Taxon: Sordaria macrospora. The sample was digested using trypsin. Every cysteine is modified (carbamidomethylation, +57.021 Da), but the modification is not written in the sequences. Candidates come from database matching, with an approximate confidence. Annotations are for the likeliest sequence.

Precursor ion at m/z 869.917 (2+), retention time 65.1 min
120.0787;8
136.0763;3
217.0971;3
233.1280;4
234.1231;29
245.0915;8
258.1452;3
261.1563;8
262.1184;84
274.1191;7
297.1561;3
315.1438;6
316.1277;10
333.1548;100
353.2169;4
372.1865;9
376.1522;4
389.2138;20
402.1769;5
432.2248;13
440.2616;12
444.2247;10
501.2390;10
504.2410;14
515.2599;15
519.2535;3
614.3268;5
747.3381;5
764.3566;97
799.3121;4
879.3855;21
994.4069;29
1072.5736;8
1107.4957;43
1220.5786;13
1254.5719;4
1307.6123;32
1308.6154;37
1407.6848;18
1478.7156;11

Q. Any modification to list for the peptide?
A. Nope.

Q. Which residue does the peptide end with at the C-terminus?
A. It is lysine (K).

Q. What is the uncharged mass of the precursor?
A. 1737.819 Da; that is (m/z − 1.00728) times 2.

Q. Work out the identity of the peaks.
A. 261.1563 [y3 +GGK]; 389.2138 [y4 +Q]; 504.2410 [y5 +D]; 764.3566 [y7 +PY]; 879.3855 [y8 +D]; 994.4069 [y9 +D]; 1107.4957 [y10 +I]; 1220.5786 [y11 +I]; 1307.6123 [y12 +S]; 262.1184 [b2 +NF]; 333.1548 [b3 +A]; 432.2248 [b4 +V]; 519.2535 [b5 +S]; 372.1865 [y4-17]; 245.0915 [b2-17]; 315.1438 [b3-18]; 316.1277 [b3-17]; 614.3268 [b6-18]; 234.1231 [a2]; 258.1452 [internal AVS]; 376.1522 [internal DPY]; 120.0787 [Imm-F]; 136.0763 [Imm-Y]; 1308.6154 [y12 iso1]

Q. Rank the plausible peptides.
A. NFAVSIIDDPYDQGGK
Match confidence: 99%

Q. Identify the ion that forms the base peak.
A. The signal at m/z 333.1548 corresponds to b3, namely the first 3 residues (NFA), charge 1+.

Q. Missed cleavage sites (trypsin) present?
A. Count: 0.

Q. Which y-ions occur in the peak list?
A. y3, y4, y5, y7, y8, y9, y10, y11 and y12.